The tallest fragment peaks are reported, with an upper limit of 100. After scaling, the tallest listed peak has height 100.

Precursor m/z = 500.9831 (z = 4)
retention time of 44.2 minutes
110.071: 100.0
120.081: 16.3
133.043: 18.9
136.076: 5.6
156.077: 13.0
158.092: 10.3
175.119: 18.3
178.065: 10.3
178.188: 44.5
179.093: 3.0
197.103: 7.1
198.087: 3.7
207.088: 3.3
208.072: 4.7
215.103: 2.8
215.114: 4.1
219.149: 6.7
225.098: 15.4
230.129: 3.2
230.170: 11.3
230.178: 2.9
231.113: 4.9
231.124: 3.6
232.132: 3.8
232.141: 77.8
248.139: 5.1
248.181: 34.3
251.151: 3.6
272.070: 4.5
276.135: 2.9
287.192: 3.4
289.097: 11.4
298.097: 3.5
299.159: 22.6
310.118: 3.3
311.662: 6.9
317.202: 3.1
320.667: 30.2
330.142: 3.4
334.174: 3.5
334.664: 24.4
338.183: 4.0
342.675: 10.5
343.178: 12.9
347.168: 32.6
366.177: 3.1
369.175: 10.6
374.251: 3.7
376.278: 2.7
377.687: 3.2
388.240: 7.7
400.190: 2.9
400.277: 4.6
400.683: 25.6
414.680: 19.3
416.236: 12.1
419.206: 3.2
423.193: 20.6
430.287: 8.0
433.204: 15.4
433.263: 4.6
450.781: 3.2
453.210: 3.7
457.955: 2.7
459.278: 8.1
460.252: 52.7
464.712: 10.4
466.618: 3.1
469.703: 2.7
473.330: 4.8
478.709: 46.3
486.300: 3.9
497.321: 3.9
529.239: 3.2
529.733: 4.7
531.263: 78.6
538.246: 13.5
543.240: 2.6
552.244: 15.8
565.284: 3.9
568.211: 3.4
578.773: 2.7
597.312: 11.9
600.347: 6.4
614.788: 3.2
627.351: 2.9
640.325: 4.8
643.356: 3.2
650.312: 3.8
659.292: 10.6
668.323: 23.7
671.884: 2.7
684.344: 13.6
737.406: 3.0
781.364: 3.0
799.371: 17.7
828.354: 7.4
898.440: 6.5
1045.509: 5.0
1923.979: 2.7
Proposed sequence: (tmt)-GEDHC(cam)QFVDSHLDGR 0.99
Modifications: a TMT 6/10/11-plex tag on the N-terminus and carbamidomethylation on C5; Theoretical neutral mass: 1999.9009 Da; Precursor error: +1.2 ppm; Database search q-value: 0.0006; Source protein: Fibronectin type III domain-containing protein 1 (FNDC1, Q4ZHG4); Protein positions: 1828-1842; Precursor neutral mass: 1999.903 Da; Order not shown by the fragments: none
Annotated peaks: [(175.119, "y1"), (232.141, "y2"), (347.168, "y3"), (460.252, "y4"), (597.312, "y5"), (299.159, "y5++"), (684.344, "y6"), (342.675, "y6++"), (799.371, "y7"), (400.190, "y7++"), (898.440, "y8"), (1045.509, "y9"), (529.239, "y13+++"), (287.192, "b1"), (416.236, "b2"), (531.263, "b3"), (668.323, "b4"), (334.664, "b4++"), (828.354, "b5"), (414.680, "b5++"), (478.709, "b6++"), (552.244, "b7++"), (659.292, "b9++"), (158.092, "y1-NH3"), (215.114, "y2-NH3"), (330.142, "y3-NH3"), (781.364, "y7-H2O"), (578.773, "y10-NH3++"), (650.312, "b4-H2O"), (469.703, "b6-H2O++"), (543.240, "b7-H2O++"), (388.240, "a2"), (640.325, "a4"), (197.103, "SH-CO internal"), (207.088, "SH-H2O internal"), (215.103, "VD internal"), (225.098, "SH internal"), (248.139, "QF-CO internal"), (251.151, "HL internal"), (276.135, "QF internal"), (289.097, "C(cam)Q internal"), (298.097, "HC(cam) internal"), (338.183, "SHL internal"), (366.177, "HLD internal"), (453.210, "DSHL internal"), (110.071, "immonium H"), (120.081, "immonium F"), (133.043, "immonium C(cam)"), (230.170, "cleaved tag")]

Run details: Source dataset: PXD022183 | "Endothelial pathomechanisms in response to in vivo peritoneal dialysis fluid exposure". Organism(s): Homo sapiens. The study examines how exposure to conventional glucose-based peritoneal dialysis fluid changes the proteome of peritoneal vascular endothelium. Omental arterioles were micro-dissected from biopsies of children on peritoneal dialysis and of age-matched controls with normal renal function, then compared by TMT multiplexed proteomics; a parallel in vitro endothelial cell model tested dialysis fluid with and without alanyl-glutamine. Digestion enzyme: trypsin. Data were collected with HCD fragmentation on Q Exactive.